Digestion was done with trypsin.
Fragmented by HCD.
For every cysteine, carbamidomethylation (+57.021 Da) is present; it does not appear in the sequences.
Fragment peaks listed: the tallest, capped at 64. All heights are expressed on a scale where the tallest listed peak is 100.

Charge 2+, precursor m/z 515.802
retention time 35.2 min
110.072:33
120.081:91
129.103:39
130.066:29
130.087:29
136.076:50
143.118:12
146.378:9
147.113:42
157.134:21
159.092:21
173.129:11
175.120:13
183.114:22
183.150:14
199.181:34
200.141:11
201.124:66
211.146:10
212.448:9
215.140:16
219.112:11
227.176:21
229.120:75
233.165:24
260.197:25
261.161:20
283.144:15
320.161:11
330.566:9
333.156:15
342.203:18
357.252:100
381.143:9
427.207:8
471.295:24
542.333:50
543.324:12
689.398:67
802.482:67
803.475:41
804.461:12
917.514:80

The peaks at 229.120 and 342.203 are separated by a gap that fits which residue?
For a gap of 113.083, the match is leucine or isoleucine (L/I), with residue mass 113.084.

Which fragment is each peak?
120.081 [Imm-F], 129.103 [y1-H2O], 130.087 [y1-NH3], 147.113 [y1], 183.150 [internal-PL-CO], 201.124 [a2], 211.146 [internal-PL], 219.112 [internal-FA], 229.120 [b2], 233.165 [internal-LF-CO], 260.197 [y2], 261.161 [internal-LF], 283.144 [internal-ANP], 333.156 [internal-FAN], 342.203 [b3], 357.252 [y3], 471.295 [y4], 542.333 [y5], 689.398 [y6], 802.482 [y7], 917.514 [y8]

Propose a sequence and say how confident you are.
IDLFANPLK
Probability: 99%
Other possibilities: -

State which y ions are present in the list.
y1, y2, y3, y4, y5, y6, y7 and y8.

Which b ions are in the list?
b2 and b3.